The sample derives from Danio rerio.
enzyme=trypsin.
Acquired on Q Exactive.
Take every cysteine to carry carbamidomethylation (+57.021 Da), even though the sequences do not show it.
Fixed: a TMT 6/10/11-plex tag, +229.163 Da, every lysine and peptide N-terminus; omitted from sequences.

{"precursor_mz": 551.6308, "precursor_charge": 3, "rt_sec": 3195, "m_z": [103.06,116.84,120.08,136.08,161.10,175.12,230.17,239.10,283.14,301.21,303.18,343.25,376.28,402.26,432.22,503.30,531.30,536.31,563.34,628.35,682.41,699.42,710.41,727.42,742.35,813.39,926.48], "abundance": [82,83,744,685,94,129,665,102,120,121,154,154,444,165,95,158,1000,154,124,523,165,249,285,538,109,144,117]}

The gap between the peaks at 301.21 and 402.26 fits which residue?
The separation is 101.05, consistent with threonine (T) at residue mass 101.05.

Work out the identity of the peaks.
175.12  y1
303.18  y2
432.22  y3
742.35  y5
813.39  y6
926.48  y7
301.21  b1
402.26  b2
531.30  b3
628.35  b4
727.42  b5
503.30  a3
699.42  a5
120.08  imm F
136.08  imm Y
230.17  intact tag

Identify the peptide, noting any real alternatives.
  ATEPVIAFYEQR	0.99